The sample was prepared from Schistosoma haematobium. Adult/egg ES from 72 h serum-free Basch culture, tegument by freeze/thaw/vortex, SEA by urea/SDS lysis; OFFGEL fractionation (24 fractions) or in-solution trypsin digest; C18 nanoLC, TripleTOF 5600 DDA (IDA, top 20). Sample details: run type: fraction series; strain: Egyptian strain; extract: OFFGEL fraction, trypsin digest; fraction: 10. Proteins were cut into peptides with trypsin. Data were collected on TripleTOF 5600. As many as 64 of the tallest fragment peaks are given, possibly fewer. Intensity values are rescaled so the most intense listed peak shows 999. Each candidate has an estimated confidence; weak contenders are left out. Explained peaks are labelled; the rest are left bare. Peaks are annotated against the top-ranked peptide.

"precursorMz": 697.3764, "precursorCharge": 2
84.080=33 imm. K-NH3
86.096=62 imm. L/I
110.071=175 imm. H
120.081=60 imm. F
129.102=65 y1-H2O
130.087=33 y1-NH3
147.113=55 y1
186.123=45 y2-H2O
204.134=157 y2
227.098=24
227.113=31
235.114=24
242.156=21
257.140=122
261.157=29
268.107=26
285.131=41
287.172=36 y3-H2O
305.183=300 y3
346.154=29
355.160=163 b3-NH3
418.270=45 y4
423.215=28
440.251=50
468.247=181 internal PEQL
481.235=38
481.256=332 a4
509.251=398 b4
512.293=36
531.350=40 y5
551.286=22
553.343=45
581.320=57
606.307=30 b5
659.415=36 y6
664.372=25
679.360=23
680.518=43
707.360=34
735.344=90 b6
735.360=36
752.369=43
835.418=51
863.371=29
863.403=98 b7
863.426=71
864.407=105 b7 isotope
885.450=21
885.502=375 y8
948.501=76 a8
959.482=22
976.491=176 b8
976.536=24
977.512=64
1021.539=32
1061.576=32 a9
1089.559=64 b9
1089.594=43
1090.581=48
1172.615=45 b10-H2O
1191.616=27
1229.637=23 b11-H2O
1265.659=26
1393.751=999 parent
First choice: [-17.0265]-QLFHPEQLITGK, probability 99%
Mass error: -1.4 ppm
Backbone bonds with an ion: 8 of 11